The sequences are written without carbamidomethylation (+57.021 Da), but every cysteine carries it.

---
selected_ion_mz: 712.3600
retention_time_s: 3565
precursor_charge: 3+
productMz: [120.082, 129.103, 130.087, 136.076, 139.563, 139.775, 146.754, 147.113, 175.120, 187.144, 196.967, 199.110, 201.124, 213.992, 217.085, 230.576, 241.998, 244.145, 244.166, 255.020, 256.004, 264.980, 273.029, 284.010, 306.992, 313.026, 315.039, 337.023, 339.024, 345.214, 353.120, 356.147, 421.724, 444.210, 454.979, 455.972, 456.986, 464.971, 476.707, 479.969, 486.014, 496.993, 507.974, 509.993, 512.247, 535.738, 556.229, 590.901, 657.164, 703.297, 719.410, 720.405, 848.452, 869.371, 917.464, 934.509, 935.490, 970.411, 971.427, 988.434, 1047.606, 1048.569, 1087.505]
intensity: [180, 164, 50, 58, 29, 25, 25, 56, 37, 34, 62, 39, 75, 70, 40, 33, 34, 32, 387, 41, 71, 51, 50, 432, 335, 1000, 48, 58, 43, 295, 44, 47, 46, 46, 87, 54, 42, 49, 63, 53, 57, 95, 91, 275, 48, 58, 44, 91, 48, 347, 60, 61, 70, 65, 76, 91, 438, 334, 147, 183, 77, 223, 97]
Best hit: FPEEEAPSTVLSQ(+0.98)NLFTPK, 80%; FPEEEAPSTVLSQN(+0.98)LFTPK, 20%
Peak identities (best match):
imm. F: 120.082
y1-H2O+: 129.103
y1-NH3+: 130.087
y1+: 147.113
y2+: 244.166
y3+: 345.214
internal PEE: 356.147
internal LSQ(+0.98)N: 444.210
internal PEEEA: 556.229
b6+: 703.297
y6+: 719.410
y7+: 848.452
b8-H2O+: 869.371
y8+: 935.490
b9-H2O+: 970.411
b9+: 988.434
y9+: 1048.569
b10+: 1087.505

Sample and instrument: The specimen is from Homo sapiens. Proteolysis was carried out with trypsin. Which fragmentation method? HCD.